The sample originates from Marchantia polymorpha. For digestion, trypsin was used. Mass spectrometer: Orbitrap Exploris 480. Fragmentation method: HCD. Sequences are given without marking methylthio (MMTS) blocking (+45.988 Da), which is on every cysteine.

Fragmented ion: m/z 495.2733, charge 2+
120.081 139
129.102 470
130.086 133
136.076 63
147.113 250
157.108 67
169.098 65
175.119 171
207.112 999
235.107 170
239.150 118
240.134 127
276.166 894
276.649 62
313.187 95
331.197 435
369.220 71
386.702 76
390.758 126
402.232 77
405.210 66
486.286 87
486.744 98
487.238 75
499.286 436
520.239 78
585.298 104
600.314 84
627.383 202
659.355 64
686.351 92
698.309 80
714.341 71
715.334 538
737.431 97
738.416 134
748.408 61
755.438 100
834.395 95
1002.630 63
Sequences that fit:
- SFQKPAPSK (firm)
PTMs: none
Formula: C45H72N12O13
Theoretical neutral mass: 988.5342 Da
Intensity explained: 54%
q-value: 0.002
Species: Marchantia polymorpha
Precursor neutral mass: 988.532 Da
Termini: one end was not made by the enzyme
Order not shown by the fragments: S1-F2, P7-S8
Assignments: 120.081 [immonium F], 129.102 [y1-H2O+], 130.086 [y1-NH3+], 147.113 [y1+], 169.098 [internal PA], 207.112 [a2+], 235.107 [b2+], 313.187 [y3-H2O+], 331.197 [y3+], 369.220 [y7-H2O++], 402.232 [y4+], 499.286 [y5+], 627.383 [y6+], 659.355 [b6+], 737.431 [y7-H2O+], 738.416 [y7-NH3+], 755.438 [y7+]